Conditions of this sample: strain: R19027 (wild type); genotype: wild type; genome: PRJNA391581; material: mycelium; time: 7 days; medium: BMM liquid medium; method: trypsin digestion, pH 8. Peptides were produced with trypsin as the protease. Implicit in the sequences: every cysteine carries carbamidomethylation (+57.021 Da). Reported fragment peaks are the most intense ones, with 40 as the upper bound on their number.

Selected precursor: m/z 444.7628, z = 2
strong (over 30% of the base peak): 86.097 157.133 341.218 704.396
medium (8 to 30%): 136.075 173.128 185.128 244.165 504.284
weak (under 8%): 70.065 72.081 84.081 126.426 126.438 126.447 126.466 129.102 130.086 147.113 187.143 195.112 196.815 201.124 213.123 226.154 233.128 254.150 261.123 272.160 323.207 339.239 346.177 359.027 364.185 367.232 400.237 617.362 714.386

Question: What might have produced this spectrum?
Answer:
  ALSLYPPK (confidence 99%)

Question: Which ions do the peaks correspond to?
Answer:
- imm(P), 70.07
- imm(K-NH3), 84.08
- imm(L/I), 86.10
- y1-H2O, 129.10
- y1-NH3, 130.09
- imm(Y), 136.08
- y1, 147.11
- a2, 157.13
- LS-CO internal, 173.13
- b2, 185.13
- PP internal, 195.11
- LS internal, 201.12
- y2-H2O, 226.15
- YP-CO internal, 233.13
- y2, 244.17
- b3-H2O, 254.15
- YP internal, 261.12
- b3, 272.16
- y3-H2O, 323.21
- y3, 341.22
- SLY-H2O internal, 346.18
- SLY internal, 364.19
- b4-H2O, 367.23
- y7-H2O 2+, 400.24
- y4, 504.28
- y5, 617.36
- y6, 704.40

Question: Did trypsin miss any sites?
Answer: Count: 0.